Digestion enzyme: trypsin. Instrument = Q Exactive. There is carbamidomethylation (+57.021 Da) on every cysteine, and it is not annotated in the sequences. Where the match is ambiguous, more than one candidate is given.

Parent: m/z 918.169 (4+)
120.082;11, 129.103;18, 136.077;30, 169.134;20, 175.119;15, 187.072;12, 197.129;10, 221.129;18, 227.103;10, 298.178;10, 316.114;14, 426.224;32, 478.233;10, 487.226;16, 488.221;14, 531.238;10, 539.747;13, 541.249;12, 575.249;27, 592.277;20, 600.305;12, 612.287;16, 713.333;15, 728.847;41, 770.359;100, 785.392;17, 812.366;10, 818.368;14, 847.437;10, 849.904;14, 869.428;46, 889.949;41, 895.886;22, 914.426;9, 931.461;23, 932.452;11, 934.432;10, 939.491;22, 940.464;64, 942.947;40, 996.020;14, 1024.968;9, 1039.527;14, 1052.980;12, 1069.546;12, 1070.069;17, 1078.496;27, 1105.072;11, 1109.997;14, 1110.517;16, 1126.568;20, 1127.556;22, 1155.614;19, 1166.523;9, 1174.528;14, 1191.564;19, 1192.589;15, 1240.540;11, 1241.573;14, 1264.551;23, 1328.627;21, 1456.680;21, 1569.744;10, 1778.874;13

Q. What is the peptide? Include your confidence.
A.
  DKYANPEIM(ox)IMENGYGEELGASDSVAVGTADHNR (prob. 0.98)

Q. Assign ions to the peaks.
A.
770.359  y7
940.464  y9
869.428  y8
728.847  y15(2+)
942.947  y19(2+)
426.224  y3
136.077  imm. Y
575.249  b5-NH3
1078.496  b9
931.461  b8
1456.680  y15
1328.627  y13
1126.568  y11
592.277  b5
1191.564  b10
785.392  y16(2+)
487.226  int(PEIM(ox))
612.287  y5
175.119  y1
713.333  y6
818.368  b7
316.114  int(GEE)
1174.528  y23(2+)
1241.573  y12
849.904  y17(2+)
1039.527  y10
488.221  int(IMEN)
1109.997  y22(2+)
539.747  b9(2+)
600.305  int(PEIM(ox)I)
1052.980  y21(2+)
187.072  int(GE)
541.249  y4
531.238  b9-NH3(2+)
934.432  y19-NH3(2+)
227.103  b2-NH3
478.233  b4
1569.744  y16
914.426  y18(2+)

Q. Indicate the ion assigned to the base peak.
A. That peak, m/z 770.359, is y7: the last 7 residues (GTADHNR), charge 1+.

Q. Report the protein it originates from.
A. Beta-glucosidase 23 (BGLU23, Q9SR37), residues 407 to 440 (other genes whose proteins hold it: 2).

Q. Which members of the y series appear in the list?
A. y1, y3, y4, y5, y6, y7, y8, y9, y10, y11, y12, y13, y15, y16, y17, y18, y19, y21, y22 and y23.